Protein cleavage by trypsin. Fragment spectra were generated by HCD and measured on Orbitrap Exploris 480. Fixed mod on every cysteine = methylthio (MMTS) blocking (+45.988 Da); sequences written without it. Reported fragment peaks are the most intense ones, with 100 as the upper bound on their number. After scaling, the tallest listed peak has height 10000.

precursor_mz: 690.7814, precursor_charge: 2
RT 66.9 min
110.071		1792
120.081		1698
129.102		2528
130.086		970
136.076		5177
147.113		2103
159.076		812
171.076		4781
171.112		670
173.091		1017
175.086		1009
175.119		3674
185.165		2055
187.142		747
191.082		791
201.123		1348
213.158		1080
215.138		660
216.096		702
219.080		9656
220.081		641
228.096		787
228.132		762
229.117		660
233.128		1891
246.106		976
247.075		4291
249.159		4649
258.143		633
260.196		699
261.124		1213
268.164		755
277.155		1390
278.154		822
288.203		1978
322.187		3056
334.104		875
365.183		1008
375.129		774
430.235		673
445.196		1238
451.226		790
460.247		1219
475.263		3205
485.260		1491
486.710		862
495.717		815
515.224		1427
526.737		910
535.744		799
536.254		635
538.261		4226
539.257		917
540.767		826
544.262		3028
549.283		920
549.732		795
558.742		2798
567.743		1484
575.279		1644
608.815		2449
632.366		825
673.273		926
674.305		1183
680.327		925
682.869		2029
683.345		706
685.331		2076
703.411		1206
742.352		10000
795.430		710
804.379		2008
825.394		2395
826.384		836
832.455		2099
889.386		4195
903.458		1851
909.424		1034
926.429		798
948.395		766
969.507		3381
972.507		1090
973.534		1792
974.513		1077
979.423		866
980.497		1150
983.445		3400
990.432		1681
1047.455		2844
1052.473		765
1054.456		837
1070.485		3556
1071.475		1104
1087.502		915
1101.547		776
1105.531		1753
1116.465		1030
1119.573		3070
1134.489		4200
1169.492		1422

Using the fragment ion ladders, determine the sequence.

The precursor, m/z 690.7814 with charge state 2+, has neutral mass 1379.548 Da.

Here is the y series, read from the C-terminus and starting from water plus a proton (19.018):
y1 175.119: +156.101 = R
y2 322.187: +147.068 = F
y3 451.226: +129.039 = E
y4 538.261: +87.035 = S
y5 685.331: +147.070 = F
y6 742.352: +57.021 = G
y7 889.386: +147.034 = M(+15.99)
y8 990.432: +101.046 = T
y9 1047.455: +57.023 = G
y10 1134.489: +87.034 = S
Mass difference, last y ion to MH+: 246.07 = a gap that may be C(+45.99) + P, or D + M (this step gives no order)

b ladder (N-terminus first), start = proton (1.007):
b2 247.075: +246.068 = a gap that may be C(+45.99) + P, or D + M (this step gives no order)
b3 334.104: +87.029 = S

What the steps support is {246.068}SGTM(+15.99)GFSEFR; they leave the rest open.

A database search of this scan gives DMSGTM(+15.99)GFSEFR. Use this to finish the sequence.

The gap of 246.068 is DM, calculated 246.067.
Total: 1379.549 Da calculated, 1379.548 Da from the precursor.

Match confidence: confident
Peak labels: 120.08 Imm-F; 175.12 y1; 219.08 a2; 220.08 a2 iso1; 247.08 b2; 322.19 y2; 334.10 b3; 445.20 y7++; 451.23 y3; 486.71 y8-H2O++; 495.72 y8++; 515.22 y9-H2O++; 535.74 y10-CH4SO++; 538.26 y4; 558.74 y10-H2O++; 567.74 y10++; 685.33 y5; 742.35 y6; 889.39 y7; 990.43 y8; 1047.46 y9; 1070.49 y10-CH4SO; 1116.47 y10-H2O; 1134.49 y10